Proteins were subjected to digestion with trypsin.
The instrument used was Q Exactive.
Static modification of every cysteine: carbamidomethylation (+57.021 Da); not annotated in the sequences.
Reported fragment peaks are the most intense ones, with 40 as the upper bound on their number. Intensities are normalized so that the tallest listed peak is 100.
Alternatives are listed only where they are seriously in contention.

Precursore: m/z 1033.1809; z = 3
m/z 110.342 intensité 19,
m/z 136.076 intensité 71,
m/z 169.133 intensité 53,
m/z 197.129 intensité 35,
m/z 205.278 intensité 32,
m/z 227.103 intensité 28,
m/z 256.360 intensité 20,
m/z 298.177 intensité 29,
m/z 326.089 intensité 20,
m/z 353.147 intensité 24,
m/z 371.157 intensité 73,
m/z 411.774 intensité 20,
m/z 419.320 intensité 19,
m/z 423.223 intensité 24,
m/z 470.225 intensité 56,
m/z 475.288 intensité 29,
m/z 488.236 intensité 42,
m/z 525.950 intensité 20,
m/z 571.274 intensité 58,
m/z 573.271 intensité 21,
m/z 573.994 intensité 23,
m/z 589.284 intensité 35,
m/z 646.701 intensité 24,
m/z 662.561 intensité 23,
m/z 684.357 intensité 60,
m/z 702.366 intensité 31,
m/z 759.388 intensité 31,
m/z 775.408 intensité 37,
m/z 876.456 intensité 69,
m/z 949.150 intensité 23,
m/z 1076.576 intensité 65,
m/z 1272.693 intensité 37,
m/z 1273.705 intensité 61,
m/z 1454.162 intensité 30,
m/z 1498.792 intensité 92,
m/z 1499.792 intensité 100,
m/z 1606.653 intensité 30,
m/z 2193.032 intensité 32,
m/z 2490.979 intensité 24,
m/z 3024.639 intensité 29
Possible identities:
* [+26.0157]-SSSTVTLGCLVSSYMPEPVTVTWNSGALK	low
Matched peaks:
imm(Y): 136.076
int. PV-CO: 169.133
int. PV: 197.129
int. PE: 227.103
int. PVT: 298.177
b4-H2O: 371.157
int. PEPV: 423.223
b5-H2O: 470.225
y5: 475.288
b5: 488.236
b6-H2O: 571.274
b6: 589.284
b7-H2O: 684.357
b7: 702.366
b8: 759.388
y7: 775.408
y8: 876.456
y10: 1076.576
y12: 1272.693
y14: 1498.792
y14 isotope: 1499.792